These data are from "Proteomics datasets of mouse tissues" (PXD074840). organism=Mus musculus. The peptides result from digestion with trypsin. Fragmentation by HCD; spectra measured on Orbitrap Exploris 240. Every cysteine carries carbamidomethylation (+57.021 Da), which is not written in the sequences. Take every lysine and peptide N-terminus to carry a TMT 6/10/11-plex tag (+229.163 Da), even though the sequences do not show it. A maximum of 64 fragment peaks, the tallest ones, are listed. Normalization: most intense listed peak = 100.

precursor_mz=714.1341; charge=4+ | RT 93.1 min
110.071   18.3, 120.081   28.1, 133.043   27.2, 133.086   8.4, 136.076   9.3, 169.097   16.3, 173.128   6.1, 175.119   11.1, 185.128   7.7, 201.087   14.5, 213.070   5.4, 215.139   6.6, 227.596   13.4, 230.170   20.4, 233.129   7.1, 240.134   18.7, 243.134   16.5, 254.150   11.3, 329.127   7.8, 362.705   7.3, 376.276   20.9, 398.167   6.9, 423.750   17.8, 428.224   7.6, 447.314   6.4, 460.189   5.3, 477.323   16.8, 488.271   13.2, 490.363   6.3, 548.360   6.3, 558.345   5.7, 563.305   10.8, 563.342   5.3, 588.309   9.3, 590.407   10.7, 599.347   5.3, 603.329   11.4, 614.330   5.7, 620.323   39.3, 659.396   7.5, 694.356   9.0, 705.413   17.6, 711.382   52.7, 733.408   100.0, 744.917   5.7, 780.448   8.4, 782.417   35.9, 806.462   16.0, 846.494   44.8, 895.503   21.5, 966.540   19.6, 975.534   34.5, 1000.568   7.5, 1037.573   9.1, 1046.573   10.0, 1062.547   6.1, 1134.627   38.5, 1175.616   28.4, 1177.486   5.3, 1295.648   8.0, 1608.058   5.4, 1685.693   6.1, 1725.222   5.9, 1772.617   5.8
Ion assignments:
y_1 175.119
y_4 614.330
y_5 711.382
y_6 782.417
y_7 895.503
y_8 966.540
y_9 1037.573
y_10 1134.627
b_3 563.305
b_4 620.323
b_5 733.408
b_6 846.494
b_7 975.534
b_8 1046.573
b_9 1175.616
y_5-17 694.356
a_5 705.413
int PA 169.097
int LA 185.128
int EA 201.087
int LE-28 215.139
int PAA 240.134
int LE 243.134
int CPA 329.127
immonium F 120.081
immonium C(cam) 133.043
immonium Y 136.076
cleaved tag 230.170
Matches:
- FGEGLLEAELASLCPAAIAPYYLR, almost certain
Modified residues: only the fixed ones
Calculated monoisotopic mass: 2852.4985 Da
Share of listed intensity explained: 67%
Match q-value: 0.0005
Protein match: Heat shock protein beta-6 (Hspb6, Q5EBG6)
Taxon: Mus musculus
Precursor neutral mass: 2852.507 Da
Order taken from the database: F1-E3, L10-C14, Y21-L23